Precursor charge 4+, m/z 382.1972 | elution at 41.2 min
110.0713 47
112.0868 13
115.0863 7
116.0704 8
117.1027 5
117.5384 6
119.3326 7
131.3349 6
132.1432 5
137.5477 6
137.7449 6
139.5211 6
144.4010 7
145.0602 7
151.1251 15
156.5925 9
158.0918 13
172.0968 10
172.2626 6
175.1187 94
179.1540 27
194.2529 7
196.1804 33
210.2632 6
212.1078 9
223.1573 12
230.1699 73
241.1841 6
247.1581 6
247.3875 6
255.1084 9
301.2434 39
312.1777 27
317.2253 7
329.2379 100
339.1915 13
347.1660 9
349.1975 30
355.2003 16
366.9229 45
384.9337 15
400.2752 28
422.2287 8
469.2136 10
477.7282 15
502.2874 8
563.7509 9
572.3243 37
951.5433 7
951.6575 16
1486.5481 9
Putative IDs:
1) [+229.1629]-VAGDDRENQHR	almost certain
Molecular formula: C58[13C]4H101N22[15N]O22
Monoisotopic mass: 1524.7596 Da
Bonds covered: 6 of 10
Neutral mass: 1524.760 Da
Residues the ladder does not order: G3-D4, D5-R6, E7-Q9
Peak assignments: imm(H) 110.0713, imm(R-NH3) 112.0868, y2++ 156.5925, y1-NH3 158.0918, y1 175.1187, y3-NH3++ 212.1078, cleaved tag 230.1699, a1 301.2434, y2 312.1777, b1 329.2379, b2 400.2752, b6++ 422.2287, y7-NH3++ 469.2136, y7++ 477.7282, y9++ 563.7509, b4 572.3243

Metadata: The biological source of the sample is Chlamydomonas reinhardtii. The sample: method: TMT 6-plex, Q Exactive Plus. Proteins were proteolysed with trypsin. Precursor fragmentation: HCD.